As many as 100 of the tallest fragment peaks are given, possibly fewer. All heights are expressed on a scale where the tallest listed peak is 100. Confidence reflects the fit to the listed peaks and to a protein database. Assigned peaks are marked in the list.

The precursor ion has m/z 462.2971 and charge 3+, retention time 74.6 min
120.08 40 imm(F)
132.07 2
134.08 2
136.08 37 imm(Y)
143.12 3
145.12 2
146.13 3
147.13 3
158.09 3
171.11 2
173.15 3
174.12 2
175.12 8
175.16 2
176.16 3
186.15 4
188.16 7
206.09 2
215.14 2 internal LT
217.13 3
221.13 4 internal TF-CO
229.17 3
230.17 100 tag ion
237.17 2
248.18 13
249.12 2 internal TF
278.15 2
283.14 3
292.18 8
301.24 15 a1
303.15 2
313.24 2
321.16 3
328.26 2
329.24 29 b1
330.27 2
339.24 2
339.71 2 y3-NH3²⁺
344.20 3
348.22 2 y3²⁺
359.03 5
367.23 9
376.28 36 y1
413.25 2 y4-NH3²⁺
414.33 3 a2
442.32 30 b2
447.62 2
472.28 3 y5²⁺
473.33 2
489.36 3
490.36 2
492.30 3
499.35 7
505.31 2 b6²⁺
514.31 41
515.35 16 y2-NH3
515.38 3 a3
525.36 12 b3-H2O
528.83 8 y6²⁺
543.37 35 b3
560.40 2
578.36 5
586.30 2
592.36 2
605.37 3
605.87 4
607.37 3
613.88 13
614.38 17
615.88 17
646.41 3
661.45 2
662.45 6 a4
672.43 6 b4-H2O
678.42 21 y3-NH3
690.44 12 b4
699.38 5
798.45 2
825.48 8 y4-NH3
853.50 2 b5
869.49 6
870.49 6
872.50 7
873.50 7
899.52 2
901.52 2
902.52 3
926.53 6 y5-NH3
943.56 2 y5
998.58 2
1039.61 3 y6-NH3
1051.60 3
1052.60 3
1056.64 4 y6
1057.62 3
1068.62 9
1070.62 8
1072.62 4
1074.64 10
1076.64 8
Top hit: (tmt)-VLTFYRK(tmt)
Conf.: secure, 99%
Modified residues: a TMT 6/10/11-plex tag on the N-terminus and a TMT 6/10/11-plex tag on K7; Chemical formula: C61[13C]8H111N13[15N]2O14; Calculated mass: 1383.8644 Da; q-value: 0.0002; Source protein: Heat shock 70 kDa protein 4 (Hspa4, Q61316); Location: 431-437; Measured neutral mass: 1383.869 Da; Order not fixed by the main ion series: none

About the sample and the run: The analysed material came from Mus musculus. The sample: material: spinal cord, Triton X-100 insoluble fraction; extract: 0.5% Triton X-100 insoluble fraction. Protease for the digest: trypsin. The mass spectrometer was Orbitrap Fusion Lumos.